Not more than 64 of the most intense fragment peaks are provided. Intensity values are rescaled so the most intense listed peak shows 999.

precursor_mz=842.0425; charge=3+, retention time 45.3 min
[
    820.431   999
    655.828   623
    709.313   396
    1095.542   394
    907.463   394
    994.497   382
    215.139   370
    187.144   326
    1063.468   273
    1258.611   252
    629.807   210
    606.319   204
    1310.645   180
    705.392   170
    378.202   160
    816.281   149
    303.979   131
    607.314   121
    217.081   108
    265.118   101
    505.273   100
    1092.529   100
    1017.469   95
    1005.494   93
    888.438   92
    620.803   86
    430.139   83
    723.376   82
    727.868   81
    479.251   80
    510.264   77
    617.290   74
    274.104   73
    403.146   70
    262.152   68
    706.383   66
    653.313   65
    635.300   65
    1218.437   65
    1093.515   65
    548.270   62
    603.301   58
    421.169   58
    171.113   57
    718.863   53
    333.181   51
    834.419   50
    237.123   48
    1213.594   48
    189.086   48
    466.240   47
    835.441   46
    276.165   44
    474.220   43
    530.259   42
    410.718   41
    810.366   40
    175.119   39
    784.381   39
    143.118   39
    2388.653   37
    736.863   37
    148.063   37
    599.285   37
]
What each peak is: 175.119 is y1 +R | 262.152 is y2 +S | 505.273 is y5 +SGV | 606.319 is y6 +T | 705.392 is y7 +V | 1005.494 is y10 +GNE | 1092.529 is y11 +S | 171.113 is b2 +AV | 474.220 is b5 +SES | 810.366 is b8-H2O | 143.118 is a2
Candidate: AVSESPQEASAEDMSGNEVTSGVSR (confidence 90%)
Modified residues: none
Monoisotopic mass: 2523.1031 Da
Mass error: +1.0 ppm
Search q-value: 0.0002
Precursor neutral mass: 2523.106 Da
Order not shown by the fragments: A1-V2, S3-S5, P6-M14, G16-E18, S21-V23

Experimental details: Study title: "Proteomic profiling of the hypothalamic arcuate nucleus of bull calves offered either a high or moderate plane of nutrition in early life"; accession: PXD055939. Sample species: Bos taurus. Sample details: material: hypothalamic arcuate nucleus. Protease used: trypsin. Acquired on Q Exactive HF with HCD.